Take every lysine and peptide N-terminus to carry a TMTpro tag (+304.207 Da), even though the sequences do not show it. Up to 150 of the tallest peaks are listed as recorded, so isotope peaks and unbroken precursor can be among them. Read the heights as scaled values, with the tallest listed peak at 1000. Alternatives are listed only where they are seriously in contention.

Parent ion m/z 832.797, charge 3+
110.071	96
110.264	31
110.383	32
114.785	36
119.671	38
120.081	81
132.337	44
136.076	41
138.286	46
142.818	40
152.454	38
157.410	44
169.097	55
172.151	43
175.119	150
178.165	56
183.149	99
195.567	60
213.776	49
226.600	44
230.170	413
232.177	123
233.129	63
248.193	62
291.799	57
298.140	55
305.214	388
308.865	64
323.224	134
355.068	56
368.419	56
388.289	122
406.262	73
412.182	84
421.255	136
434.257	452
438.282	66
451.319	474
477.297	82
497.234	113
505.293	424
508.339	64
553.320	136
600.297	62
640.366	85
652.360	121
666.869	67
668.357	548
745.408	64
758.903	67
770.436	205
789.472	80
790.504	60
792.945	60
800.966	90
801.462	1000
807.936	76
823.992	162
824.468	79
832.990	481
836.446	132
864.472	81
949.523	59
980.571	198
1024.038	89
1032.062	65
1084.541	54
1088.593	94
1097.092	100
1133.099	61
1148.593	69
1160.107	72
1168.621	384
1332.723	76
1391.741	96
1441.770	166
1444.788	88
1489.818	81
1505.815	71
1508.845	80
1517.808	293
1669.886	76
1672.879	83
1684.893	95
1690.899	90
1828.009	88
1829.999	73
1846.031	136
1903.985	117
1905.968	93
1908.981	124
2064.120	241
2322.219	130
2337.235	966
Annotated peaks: y1+ +K = 451.319; y3+ +TW[Dioxidation] = 770.436; y5+ +PL = 980.571; y9+ = 1391.741; y15++ = 1032.062; b1+ +E = 434.257; b2+ +A = 505.293; b3+ +Y = 668.357; b5+ +PA = 836.446; b6+ +L = 949.523; b7++ +R = 553.320; b11++ = 758.903; y2-NH3+ = 652.360; a1+ = 406.262; a2+ = 477.297; a3+ = 640.366; int PEA = 298.140; int PEAN = 412.182; int PALR = 438.282; imm(Y) = 136.076; cleaved tag = 305.214
What it could be:
- EAYPALRPEANPLTW[Dioxidation]K - 0.90
Modifications: dioxidation on W15
Explained intensity: 30%
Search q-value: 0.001
Neutral mass: 2495.369 Da

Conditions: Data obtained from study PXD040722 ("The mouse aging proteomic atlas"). The sample derives from Mus musculus. The sample: strain: C57BL/6J; genotype: wild type; mixed in run: ages 6, 15, 24 and 30 months. Digestion was done with trypsin. Mass spectrometer: Orbitrap Fusion Lumos.